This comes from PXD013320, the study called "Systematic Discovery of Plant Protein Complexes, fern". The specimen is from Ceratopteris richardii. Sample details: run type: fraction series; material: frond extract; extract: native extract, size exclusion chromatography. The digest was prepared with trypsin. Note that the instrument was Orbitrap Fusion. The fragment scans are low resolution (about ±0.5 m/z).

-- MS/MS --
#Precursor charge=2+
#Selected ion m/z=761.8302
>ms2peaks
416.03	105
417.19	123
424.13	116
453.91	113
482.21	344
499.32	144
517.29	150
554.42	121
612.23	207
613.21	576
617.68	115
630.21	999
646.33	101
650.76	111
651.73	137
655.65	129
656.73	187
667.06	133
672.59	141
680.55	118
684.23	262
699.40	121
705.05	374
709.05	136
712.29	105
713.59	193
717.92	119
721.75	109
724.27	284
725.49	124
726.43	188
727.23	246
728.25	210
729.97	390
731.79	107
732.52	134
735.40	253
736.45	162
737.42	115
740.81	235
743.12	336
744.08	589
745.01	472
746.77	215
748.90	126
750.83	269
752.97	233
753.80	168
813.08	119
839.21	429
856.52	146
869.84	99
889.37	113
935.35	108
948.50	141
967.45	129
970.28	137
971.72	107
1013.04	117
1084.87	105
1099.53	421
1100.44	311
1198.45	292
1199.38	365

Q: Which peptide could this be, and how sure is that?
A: NPIVEMDGDEM(ox)TR, near certain, 99%

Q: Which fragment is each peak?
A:
839.21 → y7
1099.53 → y9
705.05 → y12²⁺
1198.45 → y10
724.27 → y6
684.23 → b6
752.97 → prec-H2O²⁺
970.28 → y8
424.13 → b4

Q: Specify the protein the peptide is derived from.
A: Isocitrate dehydrogenase [NADP] (KP509_13G063700, A0A8T2TGD2), residues 71 to 83 (not unique: other genes encoding it, 1).